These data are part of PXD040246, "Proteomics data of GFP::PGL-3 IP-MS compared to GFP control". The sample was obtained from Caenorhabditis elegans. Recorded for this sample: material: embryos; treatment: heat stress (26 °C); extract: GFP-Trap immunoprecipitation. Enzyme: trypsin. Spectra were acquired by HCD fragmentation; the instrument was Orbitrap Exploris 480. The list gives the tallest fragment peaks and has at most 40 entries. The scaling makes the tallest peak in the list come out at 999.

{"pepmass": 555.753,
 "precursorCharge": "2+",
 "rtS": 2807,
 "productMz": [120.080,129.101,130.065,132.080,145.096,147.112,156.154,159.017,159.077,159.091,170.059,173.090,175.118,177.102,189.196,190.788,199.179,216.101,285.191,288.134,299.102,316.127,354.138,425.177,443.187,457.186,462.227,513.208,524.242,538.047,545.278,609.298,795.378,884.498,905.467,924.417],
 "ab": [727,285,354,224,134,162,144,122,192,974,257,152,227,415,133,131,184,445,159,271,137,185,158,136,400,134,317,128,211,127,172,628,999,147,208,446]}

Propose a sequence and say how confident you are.
1) WEWFASER - very high, 99%

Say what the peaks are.
120.080 Imm-F
159.077 internal AS
159.091 Imm-W
175.118 y1
288.134 a2
316.127 b2
462.227 y4
609.298 y5
795.378 y6
924.417 y7

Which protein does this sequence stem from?
Acyl-CoA dehydrogenase family member 11 (acdh-11, Q9XWZ2), residues 590 to 597.

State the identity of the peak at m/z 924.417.
That's y7 at m/z 924.417, in other words the last 7 residues (EWFASER), charge 1+.

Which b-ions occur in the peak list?
b2.